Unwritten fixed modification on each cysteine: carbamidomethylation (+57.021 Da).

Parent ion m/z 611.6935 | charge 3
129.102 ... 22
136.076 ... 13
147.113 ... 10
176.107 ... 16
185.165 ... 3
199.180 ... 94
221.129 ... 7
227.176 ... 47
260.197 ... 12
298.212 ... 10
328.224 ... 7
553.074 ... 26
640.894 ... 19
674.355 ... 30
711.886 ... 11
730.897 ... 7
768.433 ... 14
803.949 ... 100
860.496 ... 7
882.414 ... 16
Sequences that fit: {"LIALIVRGDHELNEIK": 0.90}
Modified residues: none | Chemical formula: C82H141N23O24 | Mass error: +3.6 ppm | Intensity explained: 69% | Bond coverage: 6 of 15 | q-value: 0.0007 | Protein match: Proline--tRNA ligase (proS, Q88NK2) | Location: 291-306 | Neutral mass: 1832.059 Da
Fragment matches: 147.113 (y1 +K) | 260.197 (y2 +I) | 711.886 (y12^2+) | 768.433 (y13^2+ +L) | 803.949 (y14^2+ +A) | 860.496 (y15^2+ +I) | 227.176 (b2 +LI) | 298.212 (b3 +A) | 129.102 (y1-H2O) | 199.180 (a2)

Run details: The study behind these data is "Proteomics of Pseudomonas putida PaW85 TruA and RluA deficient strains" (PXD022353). The sample comes from Pseudomonas putida KT2440. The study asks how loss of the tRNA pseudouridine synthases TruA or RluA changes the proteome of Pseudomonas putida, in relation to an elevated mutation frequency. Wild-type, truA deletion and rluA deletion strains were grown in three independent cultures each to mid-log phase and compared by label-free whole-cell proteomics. Recorded for this sample: strain: PaW85 (KT2440 isogenic); material: whole cells; genotype: wild type; medium: M9 glucose + casamino acids; time: mid-log phase. Proteins were subjected to digestion with trypsin. The experiment used LTQ Orbitrap XL as its mass spectrometer.